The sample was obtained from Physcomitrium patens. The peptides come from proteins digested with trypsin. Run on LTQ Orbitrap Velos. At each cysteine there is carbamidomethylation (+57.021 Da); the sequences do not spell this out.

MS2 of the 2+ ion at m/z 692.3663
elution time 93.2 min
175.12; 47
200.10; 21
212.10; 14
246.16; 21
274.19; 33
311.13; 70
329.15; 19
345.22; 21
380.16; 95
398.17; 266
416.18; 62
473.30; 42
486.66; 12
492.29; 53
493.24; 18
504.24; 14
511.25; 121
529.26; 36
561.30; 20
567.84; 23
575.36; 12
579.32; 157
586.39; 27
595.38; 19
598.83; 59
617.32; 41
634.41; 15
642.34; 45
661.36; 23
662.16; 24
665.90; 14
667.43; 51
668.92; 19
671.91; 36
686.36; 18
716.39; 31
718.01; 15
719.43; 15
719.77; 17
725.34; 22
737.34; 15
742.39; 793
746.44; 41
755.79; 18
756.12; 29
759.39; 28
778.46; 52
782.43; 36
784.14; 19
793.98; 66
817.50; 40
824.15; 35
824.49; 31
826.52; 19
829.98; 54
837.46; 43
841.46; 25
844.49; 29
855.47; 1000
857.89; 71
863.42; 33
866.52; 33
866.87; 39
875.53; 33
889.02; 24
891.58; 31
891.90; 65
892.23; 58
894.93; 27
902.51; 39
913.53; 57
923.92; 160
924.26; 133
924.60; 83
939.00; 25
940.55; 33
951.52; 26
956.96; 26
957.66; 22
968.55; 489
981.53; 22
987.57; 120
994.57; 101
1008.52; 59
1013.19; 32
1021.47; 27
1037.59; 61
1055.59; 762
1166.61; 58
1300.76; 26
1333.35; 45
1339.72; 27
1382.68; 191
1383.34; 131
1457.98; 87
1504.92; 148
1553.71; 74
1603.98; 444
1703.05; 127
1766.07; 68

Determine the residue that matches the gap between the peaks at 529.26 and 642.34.
Spacing 113.08 -> leucine or isoleucine (L/I), residue mass 113.08.

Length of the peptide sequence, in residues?
Number of residues: 12.

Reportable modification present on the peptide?
Yes, namely acetylation on the N-terminus.

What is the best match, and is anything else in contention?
{"[+42.0106]-GTQSLIYSFVAR": 0.99}

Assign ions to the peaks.
- y1, 175.12
- y3, 345.22
- y4, 492.29
- y5, 579.32
- y6, 742.39
- y7, 855.47
- y8, 968.55
- y9, 1055.59
- b3, 329.15
- b4, 416.18
- b5, 529.26
- b6, 642.34
- y7-H2O, 837.46
- y8-NH3, 951.52
- y10-NH3, 1166.61
- b3-H2O, 311.13
- b4-H2O, 398.17
- b5-H2O, 511.25